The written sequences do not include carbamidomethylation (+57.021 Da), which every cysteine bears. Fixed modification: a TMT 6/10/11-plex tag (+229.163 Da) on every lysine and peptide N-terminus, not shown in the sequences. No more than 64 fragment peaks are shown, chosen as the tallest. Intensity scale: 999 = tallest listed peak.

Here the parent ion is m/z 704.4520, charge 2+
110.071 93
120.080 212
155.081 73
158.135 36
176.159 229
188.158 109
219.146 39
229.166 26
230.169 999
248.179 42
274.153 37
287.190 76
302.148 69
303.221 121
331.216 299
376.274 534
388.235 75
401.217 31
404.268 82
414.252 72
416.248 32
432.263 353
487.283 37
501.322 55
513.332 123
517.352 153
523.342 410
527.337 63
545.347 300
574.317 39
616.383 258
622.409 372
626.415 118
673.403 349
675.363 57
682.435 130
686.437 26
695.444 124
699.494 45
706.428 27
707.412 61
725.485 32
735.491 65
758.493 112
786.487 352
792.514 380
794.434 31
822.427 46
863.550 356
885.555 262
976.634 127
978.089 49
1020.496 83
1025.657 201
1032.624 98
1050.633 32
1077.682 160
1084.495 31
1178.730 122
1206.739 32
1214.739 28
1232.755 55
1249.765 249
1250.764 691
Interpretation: TTIAGIVFK (high, 99%)
Calculated monoisotopic mass: 1406.8903 Da
Explained intensity: 66%
Backbone bonds with an ion: 8 of 8
Protein's organism: Nematostella vectensis
Observed mass: 1406.889 Da
Peptide ends: one end was not made by the enzyme
Residues the ladder does not order: none
Peak annotations: 120.080 (imm F) | 230.169 (intact tag) | 303.221 (a1) | 331.216 (b1) | 376.274 (y1) | 404.268 (a2) | 414.252 (b2-H2O) | 432.263 (b2) | 517.352 (a3) | 523.342 (y2) | 527.337 (b3-H2O) | 545.347 (b3) | 616.383 (b4) | 622.409 (y3) | 673.403 (b5) | 695.444 (p-H2O++) | 735.491 (y4) | 758.493 (a6) | 786.487 (b6) | 792.514 (y5) | 863.550 (y6) | 885.555 (b7) | 976.634 (y7) | 1032.624 (b8) | 1077.682 (y8)

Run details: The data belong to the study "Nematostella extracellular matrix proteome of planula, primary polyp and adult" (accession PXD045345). This one is from Nematostella vectensis. Sample conditions: material: decellularized mesoglea (extracellular matrix). Proteins were subjected to digestion with trypsin. Acquired on Q Exactive.